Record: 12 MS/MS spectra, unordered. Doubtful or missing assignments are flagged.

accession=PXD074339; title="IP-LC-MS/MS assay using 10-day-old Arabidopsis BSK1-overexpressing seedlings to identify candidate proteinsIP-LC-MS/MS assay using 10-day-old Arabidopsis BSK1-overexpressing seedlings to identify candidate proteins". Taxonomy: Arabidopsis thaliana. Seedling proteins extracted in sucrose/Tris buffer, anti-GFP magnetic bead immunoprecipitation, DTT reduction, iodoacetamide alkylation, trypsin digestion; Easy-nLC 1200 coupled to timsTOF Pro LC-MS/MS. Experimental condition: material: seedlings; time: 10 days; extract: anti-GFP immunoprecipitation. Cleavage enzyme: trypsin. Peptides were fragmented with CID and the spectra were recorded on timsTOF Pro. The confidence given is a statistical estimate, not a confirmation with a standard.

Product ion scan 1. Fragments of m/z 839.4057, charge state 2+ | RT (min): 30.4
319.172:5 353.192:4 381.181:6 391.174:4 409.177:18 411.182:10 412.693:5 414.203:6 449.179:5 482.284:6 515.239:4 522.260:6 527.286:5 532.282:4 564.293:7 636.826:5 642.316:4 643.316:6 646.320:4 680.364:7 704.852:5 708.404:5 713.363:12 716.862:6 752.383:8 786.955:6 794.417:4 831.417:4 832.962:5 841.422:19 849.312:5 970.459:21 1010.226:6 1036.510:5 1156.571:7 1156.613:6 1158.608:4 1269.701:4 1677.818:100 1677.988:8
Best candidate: SSAYLSVEQAC[+57.0215]IH[+57.0215]R
ID confidence: likely
Fragment matches: [(482.284, "y3"), (642.316, "y4"), (713.363, "y5"), (841.422, "y6"), (970.459, "y7"), (1156.571, "y9"), (716.862, "y11^2+"), (752.383, "y12^2+"), (409.177, "b4"), (522.260, "b5"), (1036.510, "b10"), (381.181, "a4"), (1677.818, "precursor")]

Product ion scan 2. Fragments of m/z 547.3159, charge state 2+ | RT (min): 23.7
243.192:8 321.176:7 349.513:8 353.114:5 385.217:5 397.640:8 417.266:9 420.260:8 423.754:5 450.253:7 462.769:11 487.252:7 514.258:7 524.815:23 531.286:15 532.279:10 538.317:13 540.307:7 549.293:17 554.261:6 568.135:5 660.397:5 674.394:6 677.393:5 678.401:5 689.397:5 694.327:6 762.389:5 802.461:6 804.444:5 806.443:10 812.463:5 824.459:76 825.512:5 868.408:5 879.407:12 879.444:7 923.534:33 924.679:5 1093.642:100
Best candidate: [+57.0215]-LVFKEVSSK
ID confidence: very likely
Calculated mass: 1092.6179 Da
Fragment matches: [(321.176, "y3"), (549.293, "y5"), (677.393, "y6"), (824.459, "y7"), (923.534, "y8"), (674.394, "b5"), (531.286, "y5-H2O"), (806.443, "y7-H2O"), (538.317, "precursor-H2O^2+"), (1093.642, "precursor")]

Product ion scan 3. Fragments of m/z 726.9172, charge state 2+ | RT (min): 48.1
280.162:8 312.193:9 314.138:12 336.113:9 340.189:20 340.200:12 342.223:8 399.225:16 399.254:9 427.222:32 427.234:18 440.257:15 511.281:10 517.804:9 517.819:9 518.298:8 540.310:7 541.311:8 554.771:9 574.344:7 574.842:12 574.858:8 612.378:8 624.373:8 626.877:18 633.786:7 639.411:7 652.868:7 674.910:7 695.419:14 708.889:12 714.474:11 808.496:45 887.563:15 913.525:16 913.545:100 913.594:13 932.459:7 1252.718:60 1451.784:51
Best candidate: ISPEIPVDKAALLS
ID confidence: long shot
Fragment matches: [(913.545, "y9"), (1252.718, "y12"), (427.222, "b4"), (540.310, "b5"), (280.162, "b3-H2O"), (399.225, "a4"), (340.189, "internal PEI")]

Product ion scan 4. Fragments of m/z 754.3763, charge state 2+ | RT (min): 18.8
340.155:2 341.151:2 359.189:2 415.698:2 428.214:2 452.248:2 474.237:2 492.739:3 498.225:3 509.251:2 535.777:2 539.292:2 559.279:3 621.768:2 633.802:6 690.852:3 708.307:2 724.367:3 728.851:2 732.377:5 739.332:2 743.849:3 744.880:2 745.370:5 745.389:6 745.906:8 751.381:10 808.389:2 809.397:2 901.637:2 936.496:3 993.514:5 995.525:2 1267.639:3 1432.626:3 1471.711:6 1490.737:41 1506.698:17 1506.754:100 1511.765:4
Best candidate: QLDASGK[+57.0215]PDSFTGK
ID confidence: long shot
Could also be: QLDASGKPD[+57.0215]SFTGK [long shot]
Positional isomers that this scan does not fully resolve.
Fragment matches (first sequence): [(452.248, "y4"), (539.292, "y5"), (751.381, "y7"), (936.496, "y8"), (993.514, "y9"), (633.802, "y12^2+"), (428.214, "b4"), (340.155, "b3-NH3"), (498.225, "b5-NH3"), (745.370, "precursor-H2O^2+")]

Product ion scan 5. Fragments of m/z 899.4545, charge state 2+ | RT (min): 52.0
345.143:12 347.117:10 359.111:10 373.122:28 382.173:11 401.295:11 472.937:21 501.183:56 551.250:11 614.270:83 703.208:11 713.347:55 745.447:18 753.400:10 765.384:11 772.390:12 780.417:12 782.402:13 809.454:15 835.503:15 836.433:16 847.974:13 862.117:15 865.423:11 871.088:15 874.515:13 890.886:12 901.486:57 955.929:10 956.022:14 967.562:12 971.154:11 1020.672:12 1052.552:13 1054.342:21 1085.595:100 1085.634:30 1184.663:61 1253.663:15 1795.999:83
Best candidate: C[+39.9949]TGAQIVPSIDQLTSPK
ID confidence: long shot
Fragment matches: [(1085.595, "y10"), (1184.663, "y11"), (373.122, "b4"), (501.183, "b5"), (614.270, "b6"), (713.347, "b7")]

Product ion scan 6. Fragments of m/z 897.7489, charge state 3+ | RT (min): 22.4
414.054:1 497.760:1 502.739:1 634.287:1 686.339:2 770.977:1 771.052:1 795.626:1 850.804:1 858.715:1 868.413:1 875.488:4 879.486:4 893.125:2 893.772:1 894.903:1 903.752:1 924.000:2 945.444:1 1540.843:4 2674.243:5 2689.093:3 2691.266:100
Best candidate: TTTYHNNSQSSVYDVNNKN[+0.9840]QTFK
ID confidence: long shot
Could also be: TTTYHNNSQSSVYDVNN[+0.9840]KNQTFK [long shot]; TTTYHNNSQSSVYDVN[+0.9840]NKNQTFK [long shot]
Positional isomers that this scan does not fully resolve.
Fragment matches (first sequence): [(497.760, "y8^2+"), (686.339, "y11^2+")]

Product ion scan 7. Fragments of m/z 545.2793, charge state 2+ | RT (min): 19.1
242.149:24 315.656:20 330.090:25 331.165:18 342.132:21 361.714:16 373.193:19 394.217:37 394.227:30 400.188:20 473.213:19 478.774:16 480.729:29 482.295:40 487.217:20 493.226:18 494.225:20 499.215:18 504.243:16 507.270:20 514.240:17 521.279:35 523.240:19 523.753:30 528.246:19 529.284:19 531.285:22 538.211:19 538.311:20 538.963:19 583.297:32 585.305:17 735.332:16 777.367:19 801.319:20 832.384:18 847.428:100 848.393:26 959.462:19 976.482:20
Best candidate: LQAGHKYC[+57.0215]L
ID confidence: toss-up
Fragment matches: [(583.297, "y4"), (777.367, "y6"), (848.393, "y7"), (976.482, "y8"), (242.149, "b2"), (507.270, "b5")]

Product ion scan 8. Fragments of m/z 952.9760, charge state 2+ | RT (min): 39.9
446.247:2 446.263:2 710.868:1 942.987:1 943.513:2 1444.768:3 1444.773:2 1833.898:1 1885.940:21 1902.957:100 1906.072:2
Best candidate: QSGADISISC[+57.0215]IPIDDRR at M+2
ID confidence: toss-up
Fragment matches: [(446.247, "y3"), (1444.768, "y12")]

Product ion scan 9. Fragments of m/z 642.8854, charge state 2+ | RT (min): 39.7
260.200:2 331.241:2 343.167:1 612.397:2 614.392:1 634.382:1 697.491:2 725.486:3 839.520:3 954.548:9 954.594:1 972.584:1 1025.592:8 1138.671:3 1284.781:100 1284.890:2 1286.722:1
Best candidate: [+57.0215]-VRISVLNDALK
ID confidence: likely
Fragment matches: [(260.200, "y2"), (331.241, "y3"), (972.584, "y9"), (839.520, "b7"), (954.548, "b8"), (1025.592, "b9"), (1138.671, "b10"), (634.382, "precursor-NH3^2+"), (1284.781, "precursor")]

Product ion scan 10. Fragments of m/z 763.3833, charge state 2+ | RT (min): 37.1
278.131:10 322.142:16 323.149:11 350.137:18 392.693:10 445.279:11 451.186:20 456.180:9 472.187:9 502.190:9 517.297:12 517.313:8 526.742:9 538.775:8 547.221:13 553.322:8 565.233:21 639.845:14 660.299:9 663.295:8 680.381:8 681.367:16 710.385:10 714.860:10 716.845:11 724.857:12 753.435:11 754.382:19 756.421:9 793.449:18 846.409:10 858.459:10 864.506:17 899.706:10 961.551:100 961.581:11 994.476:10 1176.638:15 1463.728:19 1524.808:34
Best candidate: [+57.0215]-YETNPALYGELAK
ID confidence: toss-up
Could also be: YE[+57.0215]TNPALYGELAK [long shot]
Positional isomers that this scan does not fully resolve.
Fragment matches (first sequence): [(517.297, "y5"), (680.381, "y6"), (793.449, "y7"), (864.506, "y8"), (961.551, "y9"), (1176.638, "y11"), (350.137, "b2"), (451.186, "b3"), (565.233, "b4"), (846.409, "b7"), (547.221, "b4-H2O"), (322.142, "a2"), (754.382, "precursor-H2O^2+")]

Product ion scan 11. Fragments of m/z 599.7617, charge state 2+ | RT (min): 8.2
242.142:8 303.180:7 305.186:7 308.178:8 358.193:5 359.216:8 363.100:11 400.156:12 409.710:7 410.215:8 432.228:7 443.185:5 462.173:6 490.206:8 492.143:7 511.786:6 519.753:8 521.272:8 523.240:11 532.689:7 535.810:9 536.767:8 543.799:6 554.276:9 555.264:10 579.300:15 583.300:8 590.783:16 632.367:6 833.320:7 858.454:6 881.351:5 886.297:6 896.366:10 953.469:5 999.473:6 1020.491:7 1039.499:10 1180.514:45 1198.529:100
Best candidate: C[+57.0215]SDEKFEQR
ID confidence: near certain
Calculated mass: 1197.5084 Da
Fragment matches: [(303.180, "y2"), (432.228, "y3"), (579.300, "y4"), (519.753, "y8^2+"), (363.100, "b3"), (492.143, "b4"), (896.366, "b7"), (409.710, "y6-H2O^2+"), (410.215, "y6-NH3^2+"), (1020.491, "y8-H2O"), (1198.529, "precursor")]

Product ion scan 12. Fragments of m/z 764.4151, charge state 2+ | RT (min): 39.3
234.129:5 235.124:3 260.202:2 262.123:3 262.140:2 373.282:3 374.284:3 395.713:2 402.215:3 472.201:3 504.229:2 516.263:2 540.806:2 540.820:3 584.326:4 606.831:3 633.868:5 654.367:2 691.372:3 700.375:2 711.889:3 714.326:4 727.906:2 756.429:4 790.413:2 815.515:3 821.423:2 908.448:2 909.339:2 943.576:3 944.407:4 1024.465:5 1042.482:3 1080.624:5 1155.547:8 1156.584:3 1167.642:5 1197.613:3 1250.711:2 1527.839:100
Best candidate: [+57.0215]-GFVSHENDVILLK
ID confidence: likely
Fragment matches: [(260.202, "y2"), (373.282, "y3"), (1080.624, "y9"), (540.806, "y9^2+"), (1167.642, "y10"), (584.326, "y10^2+"), (633.868, "y11^2+"), (262.123, "b2"), (714.326, "b6"), (472.201, "b8^2+"), (1042.482, "b9"), (1155.547, "b10"), (691.372, "b12^2+"), (1024.465, "b9-H2O"), (234.129, "a2")]